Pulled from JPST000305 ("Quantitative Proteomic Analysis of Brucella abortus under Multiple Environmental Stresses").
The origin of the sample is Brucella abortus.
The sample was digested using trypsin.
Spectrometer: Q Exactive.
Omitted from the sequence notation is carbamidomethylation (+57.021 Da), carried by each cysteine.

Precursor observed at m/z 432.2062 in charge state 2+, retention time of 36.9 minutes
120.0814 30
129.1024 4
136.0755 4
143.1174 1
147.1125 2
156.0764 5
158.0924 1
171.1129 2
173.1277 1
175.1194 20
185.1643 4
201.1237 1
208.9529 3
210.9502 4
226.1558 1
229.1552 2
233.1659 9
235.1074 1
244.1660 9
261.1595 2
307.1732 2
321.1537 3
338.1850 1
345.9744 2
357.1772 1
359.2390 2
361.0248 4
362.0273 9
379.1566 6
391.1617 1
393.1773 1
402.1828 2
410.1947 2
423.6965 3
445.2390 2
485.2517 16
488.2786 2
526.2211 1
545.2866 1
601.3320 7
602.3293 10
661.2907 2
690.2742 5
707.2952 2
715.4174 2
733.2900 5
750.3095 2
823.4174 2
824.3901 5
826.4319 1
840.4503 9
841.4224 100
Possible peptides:
1. IGADFYR plus a sodium ion in place of a proton (+21.982 Da), site not determined [fairly confident]
Source protein: Elongation factor G (fusA, Q57CQ5)
Protein positions: 145-151
Observed mass: 862.398 Da
Marked peaks: {"175.1194": "y(1)", "338.1850": "y(2)", "485.2517": "y(3)", "750.3095": "y(6)", "171.1129": "b(2)", "379.1566": "b(4)", "526.2211": "b(5)", "158.0924": "y(1)-NH3", "321.1537": "y(2)-NH3", "733.2900": "y(6)-NH3", "143.1174": "a(2)", "423.6965": "parent-NH3 2+", "120.0814": "immonium F", "136.0755": "immonium Y"}